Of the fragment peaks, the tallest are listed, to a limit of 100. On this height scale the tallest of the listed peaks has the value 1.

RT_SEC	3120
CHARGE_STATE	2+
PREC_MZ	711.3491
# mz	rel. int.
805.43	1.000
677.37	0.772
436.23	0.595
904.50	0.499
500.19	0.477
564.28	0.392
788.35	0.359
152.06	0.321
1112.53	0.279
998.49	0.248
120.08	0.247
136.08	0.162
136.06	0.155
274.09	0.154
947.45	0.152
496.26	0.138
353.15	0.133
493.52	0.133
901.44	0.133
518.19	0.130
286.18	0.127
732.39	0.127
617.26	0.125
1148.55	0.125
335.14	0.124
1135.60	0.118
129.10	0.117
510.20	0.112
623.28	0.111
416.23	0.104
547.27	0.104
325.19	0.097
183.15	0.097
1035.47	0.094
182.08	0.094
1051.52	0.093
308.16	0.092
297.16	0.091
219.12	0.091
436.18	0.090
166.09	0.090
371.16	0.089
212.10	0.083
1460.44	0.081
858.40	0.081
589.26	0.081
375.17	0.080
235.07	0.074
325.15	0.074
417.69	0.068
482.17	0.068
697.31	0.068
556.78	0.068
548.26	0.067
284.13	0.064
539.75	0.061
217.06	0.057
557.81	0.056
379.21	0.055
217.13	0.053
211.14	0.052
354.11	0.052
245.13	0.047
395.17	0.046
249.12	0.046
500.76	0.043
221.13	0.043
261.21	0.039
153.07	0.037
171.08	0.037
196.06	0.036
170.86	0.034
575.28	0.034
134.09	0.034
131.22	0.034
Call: (-17.03)-QATSM(+15.99)VQLQGGRF (0.99)
Modified residues: cyclisation to pyroglutamate on the N-terminus and oxidation on M5
Elemental formula: C60H96N18O20S
Monoisotopic mass: 1420.6769 Da
Matched intensity: 49%
Backbone bonds with an ion: 9 of 12
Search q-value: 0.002
Organism: Homo sapiens
Peak labels: 805.43 = y(7)+ | 677.37 = y(6)+ | 436.23 = y(4)+ | 904.50 = y(8)+ | 500.19 = b(5)-H2O+ | 564.28 = y(5)+ | 120.08 = imm(F) | 353.15 = b(4)-H2O+ | 518.19 = b(5)+ | 617.26 = b(6)+ | 547.27 = y(5)-NH3+ | 1051.52 = y(9)+ | 166.09 = y(1)+ | 371.16 = b(4)+ | 858.40 = b(8)+ | 589.26 = a(6)+ | 375.17 = int. M(+15.99)VQ | 235.07 = int. SM(+15.99) | 284.13 = b(3)+ | 217.06 = int. SM(+15.99)-H2O | 379.21 = y(3)+

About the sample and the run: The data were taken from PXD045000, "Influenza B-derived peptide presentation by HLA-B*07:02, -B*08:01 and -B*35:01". Taxon: Homo sapiens. Sample details: strain: C1R.B*35:01; material: B-lymphoblastoid cells; genotype: transfected with HLA-B*35:01; treatment: uninfected; extract: HLA class I peptides immunopurified with W6/32 antibody; fraction: pool 1. No enzymatic digestion preceded the measurement of these peptides. Note that the instrument was Q Exactive.